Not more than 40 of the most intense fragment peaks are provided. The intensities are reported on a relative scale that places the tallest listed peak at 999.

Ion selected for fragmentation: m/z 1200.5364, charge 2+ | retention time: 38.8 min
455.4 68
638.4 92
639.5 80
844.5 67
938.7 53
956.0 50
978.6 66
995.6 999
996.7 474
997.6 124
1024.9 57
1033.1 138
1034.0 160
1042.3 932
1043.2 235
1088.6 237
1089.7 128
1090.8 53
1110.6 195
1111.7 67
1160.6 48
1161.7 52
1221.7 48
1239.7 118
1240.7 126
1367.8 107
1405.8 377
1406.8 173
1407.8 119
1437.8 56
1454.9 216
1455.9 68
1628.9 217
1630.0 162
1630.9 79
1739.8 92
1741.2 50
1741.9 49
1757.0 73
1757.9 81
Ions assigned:
995.6  y8
1042.3  y17++
996.7  y8 isotope
1405.8  b12
1628.9  y13
1454.9  y12
1110.6  y9
1406.8  b12 isotope
1630.0  y13 isotope
1033.1  y17-H2O++
1239.7  y10
1367.8  y11
638.4  y4
1739.8  y14-NH3
1757.9  y14 isotope
1757.0  y14
1455.9  y12 isotope
1111.7  y9 isotope
978.6  y8-NH3
1437.8  y12-NH3
938.7  y7
1161.7  b10
1221.7  y10-H2O
Rank 1: TTDPTKQC[Propionamide]SKEDGGGWWYNR [highly likely, 90%]
Mods: propionamide on C8
Monoisotopic mass: 2399.0601 Da
Backbone bonds with an ion: 10 of 19
Observed mass: 2399.058 Da

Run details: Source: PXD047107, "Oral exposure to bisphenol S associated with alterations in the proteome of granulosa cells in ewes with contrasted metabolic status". Source species: Ovis aries. The sample: strain: Ile-de-France; material: granulosa cells from preovulatory follicles; fraction: gel band 1. Enzymatic digestion was performed using trypsin. Mass spectrometer: LTQ Orbitrap Velos. Low-resolution MS/MS; allow 0.5 m/z on fragment masses.